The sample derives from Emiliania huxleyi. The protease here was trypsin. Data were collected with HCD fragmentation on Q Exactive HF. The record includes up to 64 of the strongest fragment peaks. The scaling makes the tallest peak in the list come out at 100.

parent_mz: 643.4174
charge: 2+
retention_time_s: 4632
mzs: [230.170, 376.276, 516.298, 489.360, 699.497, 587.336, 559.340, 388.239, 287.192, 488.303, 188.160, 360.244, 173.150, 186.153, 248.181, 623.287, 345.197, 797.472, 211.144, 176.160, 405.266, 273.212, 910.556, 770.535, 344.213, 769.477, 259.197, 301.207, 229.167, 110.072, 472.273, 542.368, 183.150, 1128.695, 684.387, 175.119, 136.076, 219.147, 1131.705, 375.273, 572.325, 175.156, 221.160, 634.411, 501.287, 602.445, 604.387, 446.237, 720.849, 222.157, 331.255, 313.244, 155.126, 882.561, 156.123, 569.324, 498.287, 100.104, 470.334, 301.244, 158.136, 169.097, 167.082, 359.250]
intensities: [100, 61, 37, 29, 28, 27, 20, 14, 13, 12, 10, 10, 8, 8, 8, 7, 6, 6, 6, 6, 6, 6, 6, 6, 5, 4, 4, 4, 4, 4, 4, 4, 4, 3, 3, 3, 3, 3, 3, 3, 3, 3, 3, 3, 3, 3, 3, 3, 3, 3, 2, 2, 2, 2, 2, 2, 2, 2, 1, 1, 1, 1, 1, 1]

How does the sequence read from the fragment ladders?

For the precursor at m/z 643.4174 in charge state 2+, the neutral mass is 1284.820 Da.

y ions in order from the C-terminus, measured from water plus a proton (19.018):
y1 376.276: +357.258 = K(+229.16)
y2 489.360: +113.084 = L/I
y3 602.445: +113.085 = L/I
y4 699.497: +97.052 = P
y5 770.535: +71.038 = A
MH+ exceeds the last y ion by 515.29, corresponding to a gap of unknown composition

b ladder (N-terminus first), start = proton (1.007):
b1 287.192: +286.185 = G with the terminal +229.16
b2 388.239: +101.047 = T
b3 516.298: +128.059 = Q
b4 587.336: +71.038 = A
b5 684.387: +97.051 = P
b6 797.472: +113.085 = L/I
b7 910.556: +113.084 = L/I
Delta mass, final b ion to full peptide (MH+ minus water): 357.26 = K(+229.16)

So the match is [TMT6plex]-GTQAPLIK[TMT6plex], and its mass works out to 1284.817 Da. These steps cannot tell L from I.

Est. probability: 0.99
Peak identities: y_1 376.276; y_2 489.360; y_3 602.445; y_4 699.497; y_5 770.535; b_1 287.192; b_2 388.239; b_3 516.298; b_4 587.336; b_5 684.387; b_6 797.472; b_7 910.556; y_1-NH3 359.250; b_3-H2O 498.287; b_4-H2O 569.324; a_1 259.197; a_2 360.244; a_3 488.303; a_4 559.340; a_6 769.477; a_7 882.561; precursor-H2O++ 634.411; int AP 169.097; int PL-CO 183.150; int PL 211.144; whole tag 230.170